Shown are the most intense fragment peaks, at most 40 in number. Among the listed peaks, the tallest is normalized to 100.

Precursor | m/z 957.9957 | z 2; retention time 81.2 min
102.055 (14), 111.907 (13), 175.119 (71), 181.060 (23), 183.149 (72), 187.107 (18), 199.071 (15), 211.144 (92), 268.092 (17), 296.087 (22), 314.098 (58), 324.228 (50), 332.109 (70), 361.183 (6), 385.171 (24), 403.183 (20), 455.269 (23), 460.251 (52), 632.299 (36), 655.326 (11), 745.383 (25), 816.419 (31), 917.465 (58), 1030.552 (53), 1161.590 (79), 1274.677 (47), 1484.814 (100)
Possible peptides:
  ESDVPIIMLTALGDVADR (confidence 0.99)
Molecular formula: C82H139N21O29S | Calculated monoisotopic mass: 1913.9768 Da | Backbone bonds with an ion: 12 of 17 | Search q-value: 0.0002 | Neutral mass: 1913.977 Da
Peak identities:
m/z 102.06: a1
m/z 175.12: y1
m/z 183.15: internal PI-28
m/z 199.07: b2-18
m/z 211.14: internal PI
m/z 314.10: b3-18
m/z 324.23: internal PII
m/z 332.11: b3
m/z 361.18: y3
m/z 455.27: internal PIIM
m/z 460.25: y4
m/z 632.30: y6
m/z 745.38: y7
m/z 816.42: y8
m/z 917.47: y9
m/z 1030.55: y10
m/z 1161.59: y11
m/z 1274.68: y12
m/z 1484.81: y14

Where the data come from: This one is from Synechococcus elongatus PCC 7942 = FACHB-805. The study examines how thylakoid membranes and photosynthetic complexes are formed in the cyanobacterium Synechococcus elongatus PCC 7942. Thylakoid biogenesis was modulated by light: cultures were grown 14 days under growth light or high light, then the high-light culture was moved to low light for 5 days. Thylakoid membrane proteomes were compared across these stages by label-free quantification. Recorded for this sample: strain: PCC 7942; material: isolated thylakoid membranes; genotype: wild type; medium: BG11; treatment: growth light (40 µmol photons m-2 s-1); time: 14 days. Digestion of the proteins employed trypsin. MS/MS acquired on Q Exactive.